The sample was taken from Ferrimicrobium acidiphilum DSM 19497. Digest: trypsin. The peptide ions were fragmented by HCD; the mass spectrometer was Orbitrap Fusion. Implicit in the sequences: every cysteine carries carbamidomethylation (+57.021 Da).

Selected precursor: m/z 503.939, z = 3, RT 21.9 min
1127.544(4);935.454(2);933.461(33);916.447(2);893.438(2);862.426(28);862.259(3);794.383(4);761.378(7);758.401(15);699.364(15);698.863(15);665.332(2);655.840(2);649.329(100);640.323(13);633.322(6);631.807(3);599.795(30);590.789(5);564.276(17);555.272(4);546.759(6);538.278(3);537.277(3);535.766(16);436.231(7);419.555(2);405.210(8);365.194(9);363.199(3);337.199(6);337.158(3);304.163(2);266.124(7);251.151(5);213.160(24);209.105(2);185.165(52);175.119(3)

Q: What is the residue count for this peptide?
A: Its length is 14 residues.

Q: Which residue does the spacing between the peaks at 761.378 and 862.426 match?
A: For a gap of 101.048, the match is threonine (T), with residue mass 101.048.

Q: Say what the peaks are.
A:
y12++	649.329
a2	185.165
y8	933.461
y11++	599.795
y7	862.426
b2	213.160
y10++	564.276
y9++	535.766
y13++ isotope	699.364
y13++	698.863
y12-H2O++	640.323
internal VAGH	365.194
y3	405.210
y6	761.378
internal AGH	266.124
y5	633.322
y11-H2O++	590.789
y10	1127.544
y10-H2O++	555.272
y1	175.119
internal HA	209.105
y2	304.163

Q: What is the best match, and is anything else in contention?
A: LVVAGHATQEVTER
Match confidence: confident

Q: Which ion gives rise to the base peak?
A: The peak at m/z 649.329 belongs to y12++, i.e. the last 12 residues (VAGHATQEVTER), charge 2+.